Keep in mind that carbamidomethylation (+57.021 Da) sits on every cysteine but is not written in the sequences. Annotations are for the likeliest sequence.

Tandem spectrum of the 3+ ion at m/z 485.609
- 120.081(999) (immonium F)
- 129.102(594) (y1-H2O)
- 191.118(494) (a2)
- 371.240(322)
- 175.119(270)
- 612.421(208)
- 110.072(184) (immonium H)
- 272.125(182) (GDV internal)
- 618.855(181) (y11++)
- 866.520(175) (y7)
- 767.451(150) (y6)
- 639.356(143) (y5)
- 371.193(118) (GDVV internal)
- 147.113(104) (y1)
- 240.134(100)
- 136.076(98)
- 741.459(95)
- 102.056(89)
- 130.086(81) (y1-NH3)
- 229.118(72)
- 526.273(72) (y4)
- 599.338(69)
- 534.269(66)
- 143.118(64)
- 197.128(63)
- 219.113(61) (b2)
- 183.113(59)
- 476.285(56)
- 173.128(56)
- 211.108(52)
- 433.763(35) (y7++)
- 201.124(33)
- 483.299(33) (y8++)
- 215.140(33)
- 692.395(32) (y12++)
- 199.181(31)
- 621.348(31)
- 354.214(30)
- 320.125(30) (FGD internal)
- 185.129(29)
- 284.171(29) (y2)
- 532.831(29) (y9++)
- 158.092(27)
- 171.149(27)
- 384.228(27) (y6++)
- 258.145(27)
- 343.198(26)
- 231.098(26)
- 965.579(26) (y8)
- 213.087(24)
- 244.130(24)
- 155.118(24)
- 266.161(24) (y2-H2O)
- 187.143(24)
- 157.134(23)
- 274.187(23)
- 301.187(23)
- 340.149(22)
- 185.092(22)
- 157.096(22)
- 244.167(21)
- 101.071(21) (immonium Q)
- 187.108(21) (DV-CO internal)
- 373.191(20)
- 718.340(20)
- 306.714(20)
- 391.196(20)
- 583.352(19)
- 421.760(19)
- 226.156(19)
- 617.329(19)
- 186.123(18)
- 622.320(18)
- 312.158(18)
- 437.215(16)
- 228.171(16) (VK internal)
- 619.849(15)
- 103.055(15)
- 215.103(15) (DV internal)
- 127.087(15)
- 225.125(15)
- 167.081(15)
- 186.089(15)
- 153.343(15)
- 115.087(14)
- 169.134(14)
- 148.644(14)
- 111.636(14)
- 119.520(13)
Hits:
* AFGDVVVKINQHK (confidence 0.99)
PTMs: none
Monoisotopic mass: 1453.8041 Da
Explained intensity: 59%
Taxon: Homo sapiens
Precursor neutral mass: 1453.805 Da
Order not fixed by the main ion series: G3-D4, N10-Q11

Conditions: The sample was prepared from Homo sapiens. Sample details: material: peripheral blood mononuclear cells; treatment: inflammatory stimulation plus dexamethasone; extract: cytoplasmic proteins. Protease for the digest: trypsin. Fragmentation mode: HCD.